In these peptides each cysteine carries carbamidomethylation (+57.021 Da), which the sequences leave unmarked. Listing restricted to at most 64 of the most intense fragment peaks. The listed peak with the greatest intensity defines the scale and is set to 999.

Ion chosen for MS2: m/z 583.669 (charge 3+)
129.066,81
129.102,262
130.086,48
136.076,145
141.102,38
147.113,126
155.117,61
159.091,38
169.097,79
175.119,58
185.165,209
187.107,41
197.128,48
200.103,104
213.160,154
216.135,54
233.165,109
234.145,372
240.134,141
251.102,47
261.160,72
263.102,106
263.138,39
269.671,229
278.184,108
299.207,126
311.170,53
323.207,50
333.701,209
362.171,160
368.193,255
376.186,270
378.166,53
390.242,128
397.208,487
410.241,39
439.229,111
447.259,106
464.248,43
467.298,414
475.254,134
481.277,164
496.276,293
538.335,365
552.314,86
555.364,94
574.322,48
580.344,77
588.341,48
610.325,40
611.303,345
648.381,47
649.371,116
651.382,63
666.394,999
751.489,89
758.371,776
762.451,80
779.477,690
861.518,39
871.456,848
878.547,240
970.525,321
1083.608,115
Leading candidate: KVAPAAQLVLFDVYSK, confident, 99%
Elemental formula: C83H133N19O22; Calculated mass: 1747.9873 Da; Explained intensity: 88%; Organism: Frankia alni; Observed mass: 1747.985 Da; Residues the ladder does not order: K1-A3, P4-A5
Identified fragments: 147.113 y1 | 234.145 y2 | 397.208 y3 | 496.276 y4 | 611.303 y5 | 758.371 y6 | 871.456 y7 | 970.525 y8 | 1083.608 y9 | 299.207 b3 | 467.298 b5 | 538.335 b6 | 269.671 b6++ | 666.394 b7 | 333.701 b7++ | 779.477 b8 | 390.242 b8++ | 878.547 b9 | 129.102 y1-H2O | 130.086 y1-NH3 | 216.135 y2-H2O | 141.102 b3-H2O++ | 261.160 b6-NH3++ | 648.381 b7-H2O | 649.371 b7-NH3 | 762.451 b8-NH3 | 861.518 b9-NH3 | 169.097 internal AP | 185.165 internal LV-CO | 200.103 internal AQ | 213.160 internal LV | 240.134 internal APA | 251.102 internal YS | 263.102 internal FD | 263.138 internal VY | 311.170 internal APAA | 362.171 internal FDV | 368.193 internal PAAQ | 376.186 internal LFD | 378.166 internal DVY | 475.254 internal VLFD | 481.277 internal PAAQL | 580.344 internal PAAQLV | 136.076 imm Y

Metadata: The sample analysed here came from Frankia alni ACN14a. Sample details: strain: ACN14a. Protease used: trypsin. Which instrument? Q Exactive.